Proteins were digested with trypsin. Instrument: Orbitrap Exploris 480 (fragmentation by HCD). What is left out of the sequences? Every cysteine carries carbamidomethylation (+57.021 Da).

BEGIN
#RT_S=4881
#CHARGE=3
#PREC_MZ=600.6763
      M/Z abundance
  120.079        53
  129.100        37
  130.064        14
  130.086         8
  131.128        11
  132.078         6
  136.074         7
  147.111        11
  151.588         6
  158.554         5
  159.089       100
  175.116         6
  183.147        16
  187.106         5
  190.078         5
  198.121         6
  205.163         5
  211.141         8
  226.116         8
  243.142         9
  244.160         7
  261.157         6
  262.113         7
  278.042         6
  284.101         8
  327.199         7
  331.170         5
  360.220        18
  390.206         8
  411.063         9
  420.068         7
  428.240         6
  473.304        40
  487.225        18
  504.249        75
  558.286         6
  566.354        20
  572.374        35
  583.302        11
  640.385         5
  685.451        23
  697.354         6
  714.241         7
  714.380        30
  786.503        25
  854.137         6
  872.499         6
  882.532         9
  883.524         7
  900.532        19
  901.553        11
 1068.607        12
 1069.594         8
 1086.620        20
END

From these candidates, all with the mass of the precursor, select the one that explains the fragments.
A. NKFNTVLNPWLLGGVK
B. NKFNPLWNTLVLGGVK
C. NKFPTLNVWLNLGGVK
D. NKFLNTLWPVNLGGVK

Pick B, NKFNPLWNTLVLGGVK. b and y ions matched: 6 for A, 12 for B, 5 for C and 5 for D.

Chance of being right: 0.99
Fragment annotation: imm F = 120.079, y1-18 = 129.100, y1-17 = 130.086, y1 = 147.111, imm W = 159.089, PL-28 internal = 183.147, PL internal = 211.141, b2-17 = 226.116, b2 = 243.142, FN internal = 262.113, VLGG internal = 327.199, y4 = 360.220, b3 = 390.206, y5 = 473.304, b4-17 = 487.225, b4 = 504.249, b9^2+ = 558.286, y6 = 572.374, b5-18 = 583.302, y7 = 685.451, b6-17 = 697.354, b6 = 714.380, y8 = 786.503, y9-18 = 882.532, y9-17 = 883.524, y9 = 900.532, y10-18 = 1068.607, y10-17 = 1069.594, y10 = 1086.620